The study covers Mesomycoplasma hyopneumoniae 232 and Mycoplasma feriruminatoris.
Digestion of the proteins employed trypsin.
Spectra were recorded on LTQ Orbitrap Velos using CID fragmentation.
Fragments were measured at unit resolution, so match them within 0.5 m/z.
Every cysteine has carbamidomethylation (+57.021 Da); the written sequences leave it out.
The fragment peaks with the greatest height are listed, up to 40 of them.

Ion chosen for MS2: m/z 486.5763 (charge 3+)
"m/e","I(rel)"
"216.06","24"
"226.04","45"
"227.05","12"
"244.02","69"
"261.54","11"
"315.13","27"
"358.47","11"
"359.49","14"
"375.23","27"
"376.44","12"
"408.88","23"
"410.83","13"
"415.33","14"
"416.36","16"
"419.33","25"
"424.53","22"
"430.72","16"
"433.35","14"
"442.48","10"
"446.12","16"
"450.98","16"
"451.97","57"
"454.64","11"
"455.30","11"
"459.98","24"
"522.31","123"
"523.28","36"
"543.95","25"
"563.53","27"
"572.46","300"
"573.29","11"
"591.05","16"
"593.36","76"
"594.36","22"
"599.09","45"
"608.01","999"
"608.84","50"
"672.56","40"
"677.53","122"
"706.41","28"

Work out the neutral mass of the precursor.
The m/z less the proton mass (1.00728), all multiplied by 3, is 1456.707 Da.

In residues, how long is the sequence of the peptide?
13 residues long.

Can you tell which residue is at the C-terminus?
The residue is arginine (R).

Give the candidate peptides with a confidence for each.
NEAGDHQLAFSLR (99%)

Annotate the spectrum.
ion	m/z
y3	375.23
y4	522.31
y5	593.36
y6	706.41
y9(2+)	543.95
y10(2+)	572.46
y11(2+)	608.01
y12(2+)	672.56
b2	244.02
b3	315.13
b2-H2O	226.04
a2	216.06
y4 isotope	523.28
y5 isotope	594.36